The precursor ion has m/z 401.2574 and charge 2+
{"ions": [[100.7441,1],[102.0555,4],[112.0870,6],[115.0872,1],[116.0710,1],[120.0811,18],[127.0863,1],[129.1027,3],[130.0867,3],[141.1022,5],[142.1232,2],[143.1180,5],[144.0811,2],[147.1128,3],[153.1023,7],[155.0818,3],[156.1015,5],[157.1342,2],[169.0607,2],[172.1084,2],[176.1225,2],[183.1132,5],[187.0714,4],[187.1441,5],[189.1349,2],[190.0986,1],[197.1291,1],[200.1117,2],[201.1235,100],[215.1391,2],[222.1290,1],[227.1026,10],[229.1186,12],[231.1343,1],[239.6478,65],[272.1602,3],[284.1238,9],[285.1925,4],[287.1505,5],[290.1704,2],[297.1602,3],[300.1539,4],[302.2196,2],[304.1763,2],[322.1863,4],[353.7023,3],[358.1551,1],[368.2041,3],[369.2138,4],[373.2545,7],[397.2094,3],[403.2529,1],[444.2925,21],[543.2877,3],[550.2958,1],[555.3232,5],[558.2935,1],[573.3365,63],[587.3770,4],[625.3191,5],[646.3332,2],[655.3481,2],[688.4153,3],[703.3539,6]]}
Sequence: ITLAIE[+14.0157]K (confidence 40%)
Peaks accounted for:
| m/z | ion |
|---|---|
| 147.1128 | y(1) |
| 290.1704 | y(2) |
| 403.2529 | y(3) |
| 587.3770 | y(5) |
| 688.4153 | y(6) |
| 215.1391 | b(2) |
| 129.1027 | y(1)-H2O |
| 130.0867 | y(1)-NH3 |
| 272.1602 | y(2)-H2O |
| 197.1291 | b(2)-H2O |
| 187.1441 | a(2) |

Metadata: The analysed material came from Bacillus subtilis subsp. subtilis str. 168. Conditions of this sample: strain: 168. Proteolytic enzyme: trypsin. Mass spectrometer used: Q Exactive.